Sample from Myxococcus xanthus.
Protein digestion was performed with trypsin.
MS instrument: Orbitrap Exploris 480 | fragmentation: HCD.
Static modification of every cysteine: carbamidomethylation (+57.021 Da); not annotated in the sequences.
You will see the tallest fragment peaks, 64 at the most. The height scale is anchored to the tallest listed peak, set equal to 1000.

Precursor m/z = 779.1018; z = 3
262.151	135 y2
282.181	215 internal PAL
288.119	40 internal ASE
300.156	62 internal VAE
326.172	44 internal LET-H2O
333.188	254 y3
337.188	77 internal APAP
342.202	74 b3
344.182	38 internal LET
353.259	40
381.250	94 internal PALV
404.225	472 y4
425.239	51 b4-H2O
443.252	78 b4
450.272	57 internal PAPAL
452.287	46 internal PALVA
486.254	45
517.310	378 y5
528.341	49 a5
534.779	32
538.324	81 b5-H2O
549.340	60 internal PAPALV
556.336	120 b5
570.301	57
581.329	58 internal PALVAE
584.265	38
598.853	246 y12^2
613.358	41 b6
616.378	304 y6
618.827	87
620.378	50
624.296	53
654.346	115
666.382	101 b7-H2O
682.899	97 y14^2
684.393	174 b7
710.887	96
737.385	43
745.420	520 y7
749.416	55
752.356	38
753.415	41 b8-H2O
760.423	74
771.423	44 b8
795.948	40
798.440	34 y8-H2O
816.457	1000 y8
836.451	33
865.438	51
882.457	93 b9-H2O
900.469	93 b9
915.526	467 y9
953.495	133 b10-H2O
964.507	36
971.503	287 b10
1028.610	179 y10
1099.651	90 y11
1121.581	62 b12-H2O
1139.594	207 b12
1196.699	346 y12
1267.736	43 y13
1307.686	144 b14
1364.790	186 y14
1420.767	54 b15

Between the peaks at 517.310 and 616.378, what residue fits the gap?
Gap of 99.068 observed, consistent with residue mass 99.068 for valine (V).

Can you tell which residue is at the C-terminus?
Arginine, written R.

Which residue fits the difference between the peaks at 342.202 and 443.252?
The residue matching the gap of 101.050 is threonine (T), residue mass 101.048.

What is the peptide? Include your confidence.
VLETLGASEAPAPALVAEVLAASR (99%)